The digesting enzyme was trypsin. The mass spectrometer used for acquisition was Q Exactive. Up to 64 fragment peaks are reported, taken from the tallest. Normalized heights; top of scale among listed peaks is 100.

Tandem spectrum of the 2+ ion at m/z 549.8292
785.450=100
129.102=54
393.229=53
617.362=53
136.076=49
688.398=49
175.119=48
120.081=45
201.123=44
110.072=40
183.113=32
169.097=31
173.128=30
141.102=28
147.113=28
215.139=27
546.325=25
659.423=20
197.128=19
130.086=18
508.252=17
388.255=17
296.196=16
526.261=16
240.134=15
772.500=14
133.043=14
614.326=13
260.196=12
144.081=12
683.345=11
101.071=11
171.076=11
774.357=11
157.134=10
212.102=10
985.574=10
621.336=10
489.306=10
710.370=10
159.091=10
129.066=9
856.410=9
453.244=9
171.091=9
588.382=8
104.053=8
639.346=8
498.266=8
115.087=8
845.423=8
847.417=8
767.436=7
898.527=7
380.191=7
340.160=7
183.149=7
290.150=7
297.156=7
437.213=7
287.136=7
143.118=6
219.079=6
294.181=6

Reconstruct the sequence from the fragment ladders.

In neutral form, the 2+ precursor at m/z 549.8292 has a mass of 1097.644 Da.

From the C-terminus, the y series, with water plus one proton (19.018) as its origin:
y1 147.113: +128.095 = K
y2 260.196: +113.083 = L/I
y? 388.255: +128.059 = maybe Q, or A + G; order not shown
y? 489.306: +101.051 = T
y? 546.325: +57.019 = G
y? 617.362: +71.037 = A
y? 688.398: +71.036 = A
y? 785.450: +97.052 = P
y? 898.527: +113.077 = L/I
y? 985.574: +87.047 = S
The gap from the last y ion to the whole peptide (MH+) is 113.08, which corresponds to L/I

These singly charged ions give only part of the sequence: LSLPAAGT{128.059}LK. L = Leu or Ile.

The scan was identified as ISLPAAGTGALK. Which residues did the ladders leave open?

The gap of 128.059 is GA, calculated 128.059.
Total: 1097.644 Da calculated, 1097.644 Da from the precursor.

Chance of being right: 0.99
Matched peaks: 101.071 -> AG-CO internal; 129.066 -> AG internal; 129.102 -> y1-H2O; 130.086 -> y1-NH3; 141.102 -> PA-CO internal; 147.113 -> y1; 169.097 -> PA internal; 173.128 -> a2; 183.113 -> b2-H2O; 201.123 -> b2; 240.134 -> PAA internal; 260.196 -> y2; 287.136 -> AGTG internal; 296.196 -> b3-H2O; 297.156 -> PAAG internal; 388.255 -> y4; 393.229 -> y9^2; 489.306 -> y5; 546.325 -> y6; 617.362 -> y7; 688.398 -> y8; 767.436 -> y9-H2O; 785.450 -> y9; 898.527 -> y10; 985.574 -> y11